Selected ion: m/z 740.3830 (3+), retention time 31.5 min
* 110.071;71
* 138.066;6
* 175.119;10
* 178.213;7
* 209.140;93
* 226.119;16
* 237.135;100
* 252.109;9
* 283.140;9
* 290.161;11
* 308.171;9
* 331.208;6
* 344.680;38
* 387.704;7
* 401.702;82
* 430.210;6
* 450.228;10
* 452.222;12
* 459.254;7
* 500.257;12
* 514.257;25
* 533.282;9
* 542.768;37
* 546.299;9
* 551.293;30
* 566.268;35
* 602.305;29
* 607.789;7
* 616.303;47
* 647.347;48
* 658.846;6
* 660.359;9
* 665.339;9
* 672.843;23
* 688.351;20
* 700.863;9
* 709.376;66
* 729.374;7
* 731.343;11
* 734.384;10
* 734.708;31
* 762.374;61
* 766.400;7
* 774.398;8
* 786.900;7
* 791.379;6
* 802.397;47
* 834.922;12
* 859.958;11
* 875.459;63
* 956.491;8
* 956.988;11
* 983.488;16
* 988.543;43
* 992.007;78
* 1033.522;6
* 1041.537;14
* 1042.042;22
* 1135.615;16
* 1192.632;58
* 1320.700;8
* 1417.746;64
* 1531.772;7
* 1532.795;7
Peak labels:
- 175.119: y1
- 331.208: y3
- 546.299: y5
- 647.347: y6
- 762.374: y7
- 875.459: y8
- 988.543: y9
- 1135.615: y10
- 1192.632: y11
- 1320.700: y12
- 1417.746: y13
- 709.376: y13++
- 766.400: y14++
- 834.922: y15++
- 956.491: y18++
- 992.007: y19++
- 1041.537: y20++
- 237.135: b2
- 308.171: b3
- 551.293: b6
- 688.351: b7
- 344.680: b7++
- 802.397: b8
- 401.702: b8++
- 450.228: b9++
- 514.257: b10++
- 542.768: b11++
- 616.303: b12++
- 672.843: b13++
- 786.900: b15++
- 700.863: y13-NH3++
- 983.488: y19-NH3++
- 290.161: b3-H2O
- 533.282: b6-H2O
- 607.789: b12-NH3++
- 209.140: a2
- 660.359: a7
- 774.398: a8
- 734.384: precursor-H2O+++
- 734.708: precursor-NH3+++
- 226.119: int PQ
- 252.109: int HN
- 283.140: int PQG
- 430.210: int PQGF
- 110.071: H immonium
- 956.988: y18++ isotope
- 1042.042: y20++ isotope
Shortlist:
1. HVAATAHNPQGFLIDTSQGVR [almost certain, 99%]
PTMs: none
Formula: C96H151N31O30
Backbone bonds with an ion: 16 of 20
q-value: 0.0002
Order not shown by the fragments: A4-A6, S17-Q18, G19-V20

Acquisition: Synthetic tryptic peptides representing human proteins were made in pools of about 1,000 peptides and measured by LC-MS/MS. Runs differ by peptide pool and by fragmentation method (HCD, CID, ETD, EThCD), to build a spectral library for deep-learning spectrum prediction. Sample conditions: run type: standard; material: synthetic tryptic peptide pool. Which instrument and fragmentation? Orbitrap Fusion ETD and HCD. The peptides are synthetic standards.